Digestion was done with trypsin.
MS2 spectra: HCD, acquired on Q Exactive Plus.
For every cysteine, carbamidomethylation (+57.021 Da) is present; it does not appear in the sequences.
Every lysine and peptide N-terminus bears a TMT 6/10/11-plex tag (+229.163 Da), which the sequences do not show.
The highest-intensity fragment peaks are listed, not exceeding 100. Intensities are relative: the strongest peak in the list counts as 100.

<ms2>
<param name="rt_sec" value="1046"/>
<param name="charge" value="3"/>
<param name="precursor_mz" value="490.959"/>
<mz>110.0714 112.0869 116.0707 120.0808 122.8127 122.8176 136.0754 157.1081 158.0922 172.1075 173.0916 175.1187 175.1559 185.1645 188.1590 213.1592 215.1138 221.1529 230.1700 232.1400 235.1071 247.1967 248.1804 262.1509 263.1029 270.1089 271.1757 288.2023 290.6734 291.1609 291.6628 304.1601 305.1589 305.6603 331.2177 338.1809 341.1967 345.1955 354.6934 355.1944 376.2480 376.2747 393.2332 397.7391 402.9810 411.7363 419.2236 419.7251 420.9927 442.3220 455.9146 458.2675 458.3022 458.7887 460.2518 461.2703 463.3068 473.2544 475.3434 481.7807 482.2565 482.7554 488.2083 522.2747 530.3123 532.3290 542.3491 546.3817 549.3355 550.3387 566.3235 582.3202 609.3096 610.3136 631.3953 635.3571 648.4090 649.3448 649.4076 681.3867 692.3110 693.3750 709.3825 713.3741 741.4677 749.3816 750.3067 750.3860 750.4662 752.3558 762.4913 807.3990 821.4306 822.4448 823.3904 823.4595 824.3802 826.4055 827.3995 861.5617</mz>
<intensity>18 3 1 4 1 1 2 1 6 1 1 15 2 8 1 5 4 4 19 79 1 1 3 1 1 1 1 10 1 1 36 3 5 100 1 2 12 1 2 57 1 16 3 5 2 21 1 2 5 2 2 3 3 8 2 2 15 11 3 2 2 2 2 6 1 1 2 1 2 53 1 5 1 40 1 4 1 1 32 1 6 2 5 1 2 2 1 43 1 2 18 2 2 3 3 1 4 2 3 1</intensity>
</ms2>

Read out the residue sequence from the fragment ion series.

For the precursor at m/z 490.959 in charge state 3+, the neutral mass is 1469.855 Da.

y ions: C-terminus first, starting mass water plus a proton (19.018):
y1 376.2747: +357.2569 = K(+229.16)
y2 463.3068: +87.0321 = S
y3 550.3387: +87.0319 = S
y4 649.4076: +99.0689 = V
y5 762.4913: +113.0837 = L/I
y6 861.5617: +99.0704 = V
The whole peptide (MH+) lies 609.30 above the last y ion, matching an unread stretch

The b ions, taken from the N-terminus, build up from a proton (1.007):
b? 473.2544: +472.2471 = maybe D + Q, or E + N, or G + W, after taking off the terminal +229.16; order not shown
b? 610.3136: +137.0592 = H
b? 709.3825: +99.0689 = V

What the steps support is [gap 472.2471]HVLVSSK; they leave the rest open. L is written for L/I.

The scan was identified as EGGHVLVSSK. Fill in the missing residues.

472.2471 Da is (tmt)-EGG, whose residues add up to 472.248.
The peptide's calculated mass is 1469.861 Da.

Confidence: 0.99
Fragment assignments:
| m/z | ion |
|---|---|
| 110.0714 | imm(H) |
| 185.1645 | int. VL-CO |
| 213.1592 | int. VL |
| 230.1700 | intact tag |
| 305.6603 | b4^2+ |
| 331.2177 | a1 |
| 355.1944 | b5^2+ |
| 376.2747 | y1 |
| 411.7363 | b6^2+ |
| 461.2703 | b7^2+ |
| 463.3068 | y2 |
| 473.2544 | b3 |
| 532.3290 | y3-H2O |
| 550.3387 | y3 |
| 582.3202 | a4 |
| 610.3136 | b4 |
| 631.3953 | y4-H2O |
| 649.4076 | y4 |
| 681.3867 | a5 |
| 709.3825 | b5 |
| 762.4913 | y5 |
| 861.5617 | y6 |